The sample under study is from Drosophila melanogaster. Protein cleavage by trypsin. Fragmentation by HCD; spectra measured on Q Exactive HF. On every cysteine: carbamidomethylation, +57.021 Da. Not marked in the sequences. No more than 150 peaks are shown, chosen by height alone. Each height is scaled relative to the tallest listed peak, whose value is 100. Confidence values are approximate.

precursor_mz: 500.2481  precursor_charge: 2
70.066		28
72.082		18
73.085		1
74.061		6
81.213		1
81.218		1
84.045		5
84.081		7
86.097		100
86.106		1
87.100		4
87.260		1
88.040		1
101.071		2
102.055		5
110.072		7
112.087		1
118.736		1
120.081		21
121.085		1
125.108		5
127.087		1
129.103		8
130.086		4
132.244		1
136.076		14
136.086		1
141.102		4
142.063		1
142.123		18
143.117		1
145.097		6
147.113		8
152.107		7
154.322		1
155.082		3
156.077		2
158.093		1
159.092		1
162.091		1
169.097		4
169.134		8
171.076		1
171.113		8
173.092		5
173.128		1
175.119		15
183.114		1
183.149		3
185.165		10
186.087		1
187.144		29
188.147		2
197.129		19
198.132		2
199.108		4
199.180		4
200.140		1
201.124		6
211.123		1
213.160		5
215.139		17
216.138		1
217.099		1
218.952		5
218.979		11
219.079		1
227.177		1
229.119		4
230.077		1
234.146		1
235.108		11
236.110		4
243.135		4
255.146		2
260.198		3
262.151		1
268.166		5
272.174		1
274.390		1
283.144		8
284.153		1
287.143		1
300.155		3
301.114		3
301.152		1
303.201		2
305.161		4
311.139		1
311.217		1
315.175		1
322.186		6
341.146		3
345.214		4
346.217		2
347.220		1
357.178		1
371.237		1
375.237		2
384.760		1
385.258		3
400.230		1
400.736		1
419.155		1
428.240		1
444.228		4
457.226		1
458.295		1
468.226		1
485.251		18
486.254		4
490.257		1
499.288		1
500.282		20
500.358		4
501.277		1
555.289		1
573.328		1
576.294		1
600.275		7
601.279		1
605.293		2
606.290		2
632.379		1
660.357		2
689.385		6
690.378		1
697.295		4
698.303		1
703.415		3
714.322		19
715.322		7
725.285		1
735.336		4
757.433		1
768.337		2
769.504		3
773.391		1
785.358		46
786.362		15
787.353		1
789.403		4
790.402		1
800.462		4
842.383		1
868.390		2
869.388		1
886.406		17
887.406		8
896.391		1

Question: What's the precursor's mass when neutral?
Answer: 998.482 Da, which is the difference m/z − 1.00728 multiplied by 2.

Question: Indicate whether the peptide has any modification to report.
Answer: No.

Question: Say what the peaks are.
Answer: 175.12 -> y1+ +R | 322.19 -> y2+ +F | 485.25 -> y3+ +Y | 600.28 -> y4+ +D | 714.32 -> y5+ +N | 785.36 -> y6+ +A | 886.41 -> y7+ +T | 215.14 -> b2+ +LT | 158.09 -> y1-NH3+ | 305.16 -> y2-NH3+ | 468.23 -> y3-NH3+ | 697.30 -> y5-NH3+ | 768.34 -> y6-NH3+ | 868.39 -> y7-H2O+ | 197.13 -> b2-H2O+ | 268.17 -> b3-H2O+ | 187.14 -> a2+ | 145.10 -> internal TA-CO | 155.08 -> internal TA-H2O | 173.09 -> internal TA | 186.09 -> internal AN | 230.08 -> internal ND | 283.14 -> internal YF-CO | 301.11 -> internal AND | 311.14 -> internal YF | 74.06 -> imm(T) | 86.10 -> imm(L/I) | 88.04 -> imm(D) | 112.09 -> imm(R-NH3) | 120.08 -> imm(F) | 136.08 -> imm(Y) | 87.10 -> imm(L/I) iso1 | 121.09 -> imm(F) iso1 | 188.15 -> a2+ iso1 | 198.13 -> b2-H2O+ iso1 | 486.25 -> y3+ iso1 | 601.28 -> y4+ iso1 | 698.30 -> y5-NH3+ iso1 | 715.32 -> y5+ iso1 | 786.36 -> y6+ iso1 | 869.39 -> y7-H2O+ iso1 | 887.41 -> y7+ iso1

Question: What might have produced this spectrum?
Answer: LTANDYFR
Reliability: high, 99%